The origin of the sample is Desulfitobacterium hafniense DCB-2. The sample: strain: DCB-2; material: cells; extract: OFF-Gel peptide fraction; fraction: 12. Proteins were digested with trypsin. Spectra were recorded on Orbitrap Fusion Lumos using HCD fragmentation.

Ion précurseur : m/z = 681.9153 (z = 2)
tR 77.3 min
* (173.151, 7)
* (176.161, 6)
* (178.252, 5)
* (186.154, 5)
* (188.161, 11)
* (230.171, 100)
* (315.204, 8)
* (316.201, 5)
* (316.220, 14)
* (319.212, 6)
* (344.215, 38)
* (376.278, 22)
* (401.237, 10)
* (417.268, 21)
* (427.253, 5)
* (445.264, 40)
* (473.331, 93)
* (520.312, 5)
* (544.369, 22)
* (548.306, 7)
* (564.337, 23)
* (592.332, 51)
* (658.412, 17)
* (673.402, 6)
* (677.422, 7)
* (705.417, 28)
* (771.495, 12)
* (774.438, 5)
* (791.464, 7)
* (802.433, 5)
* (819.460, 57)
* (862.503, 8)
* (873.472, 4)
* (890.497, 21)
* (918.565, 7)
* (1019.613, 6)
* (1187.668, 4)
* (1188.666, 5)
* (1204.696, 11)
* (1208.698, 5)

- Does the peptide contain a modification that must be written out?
  The answer is yes: a TMT 6/10/11-plex tag on the N-terminus and a TMT 6/10/11-plex tag on K8.

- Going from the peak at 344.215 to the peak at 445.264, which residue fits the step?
  The interval measures 101.049 and matches threonine (T), residue mass 101.048.

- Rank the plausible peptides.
  (tmt)-NTFLNAPK(tmt) (almost certain)

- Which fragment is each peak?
  y1: 376.278
y2: 473.331
y3: 544.369
y4: 658.412
y5: 771.495
y6: 918.565
y7: 1019.613
b1: 344.215
b2: 445.264
b3: 592.332
b4: 705.417
b5: 819.460
b6: 890.497
b2-H2O: 427.253
b5-NH3: 802.433
b6-NH3: 873.472
a1: 316.220
a2: 417.268
a3: 564.337
a4: 677.422
a5: 791.464
a6: 862.503
precursor-NH3++: 673.402
whole tag: 230.171

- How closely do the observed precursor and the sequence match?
  Calc. m/z 681.9109, error +6.4 ppm.

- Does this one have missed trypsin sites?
  No site was missed.

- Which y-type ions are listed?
  y1, y2, y3, y4, y5, y6 and y7.